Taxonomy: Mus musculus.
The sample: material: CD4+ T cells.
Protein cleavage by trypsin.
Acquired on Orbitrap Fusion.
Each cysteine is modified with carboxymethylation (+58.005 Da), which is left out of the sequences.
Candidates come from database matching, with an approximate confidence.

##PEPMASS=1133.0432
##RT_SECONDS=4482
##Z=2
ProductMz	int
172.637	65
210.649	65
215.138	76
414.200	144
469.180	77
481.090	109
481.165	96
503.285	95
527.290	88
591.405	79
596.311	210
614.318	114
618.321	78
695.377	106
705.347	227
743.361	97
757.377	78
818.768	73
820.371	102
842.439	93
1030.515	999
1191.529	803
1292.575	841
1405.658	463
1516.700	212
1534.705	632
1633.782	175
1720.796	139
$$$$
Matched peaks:
1030.515	y9
1292.575	y11
1191.529	y10
1534.705	y13
1405.658	y12
705.347	y6
1516.700	y13-H2O
1633.782	y14
1720.796	y15
614.318	b7-H2O
820.371	y7
503.285	y4
842.439	b9-H2O
527.290	b6-H2O
618.321	y5
Match: VSISGTSVELTCPLDSDENLK
Probability: 99%
Molecular formula: C94H157N23O39S
Theoretical neutral mass: 2264.0730 Da
Precursor mass error: -0.5 ppm
Share of listed intensity explained: 80%
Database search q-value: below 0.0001
Protein match: T-cell surface glycoprotein CD3 epsilon chain (Cd3e, P22646)
Species: Mus musculus
Measured neutral mass: 2264.072 Da